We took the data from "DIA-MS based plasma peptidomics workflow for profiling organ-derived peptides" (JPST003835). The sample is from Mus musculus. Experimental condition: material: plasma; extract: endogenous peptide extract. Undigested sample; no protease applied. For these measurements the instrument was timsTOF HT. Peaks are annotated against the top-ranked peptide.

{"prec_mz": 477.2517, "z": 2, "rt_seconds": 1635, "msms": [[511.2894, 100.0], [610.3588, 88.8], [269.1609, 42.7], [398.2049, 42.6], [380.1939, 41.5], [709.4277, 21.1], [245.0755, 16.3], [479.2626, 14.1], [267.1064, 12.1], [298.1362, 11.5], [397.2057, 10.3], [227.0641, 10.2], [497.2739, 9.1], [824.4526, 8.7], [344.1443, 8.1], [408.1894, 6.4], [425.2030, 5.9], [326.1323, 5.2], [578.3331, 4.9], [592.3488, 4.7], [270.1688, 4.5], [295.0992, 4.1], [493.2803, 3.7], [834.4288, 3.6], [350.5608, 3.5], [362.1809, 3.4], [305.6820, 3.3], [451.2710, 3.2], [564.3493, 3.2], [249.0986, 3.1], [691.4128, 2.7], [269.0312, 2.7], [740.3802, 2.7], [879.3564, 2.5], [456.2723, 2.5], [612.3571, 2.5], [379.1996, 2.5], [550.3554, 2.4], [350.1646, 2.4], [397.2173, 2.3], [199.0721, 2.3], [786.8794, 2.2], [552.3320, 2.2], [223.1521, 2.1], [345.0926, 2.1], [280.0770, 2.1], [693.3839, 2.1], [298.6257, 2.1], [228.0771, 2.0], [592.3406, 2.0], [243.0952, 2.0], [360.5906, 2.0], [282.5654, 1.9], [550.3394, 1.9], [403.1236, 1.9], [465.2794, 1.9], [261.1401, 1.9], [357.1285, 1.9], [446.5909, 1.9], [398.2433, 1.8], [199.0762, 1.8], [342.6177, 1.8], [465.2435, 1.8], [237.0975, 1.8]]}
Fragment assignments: {"y2 +HL": 269.16, "y3 +E": 398.20, "y4 +L": 511.29, "y5 +V": 610.36, "y5++": 305.68, "y6 +V": 709.43, "y7 +D": 824.45, "b2 +ED": 245.08, "b3 +V": 344.14, "y3-H2O": 380.19, "y4-H2O": 493.28, "y5-H2O": 592.35, "y6-H2O": 691.41, "b2-H2O": 227.06, "b3-H2O": 326.13, "b4-H2O": 425.20, "internal-VLEH": 479.26}
Peptide: EDVVLEHL
Probability correct: 0.99
Lower-ranked matches: none in contention
Elemental formula: C42H68N10O15; Error: +2.4 ppm; Matched intensity: 73%; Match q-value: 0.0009; Observed mass: 952.489 Da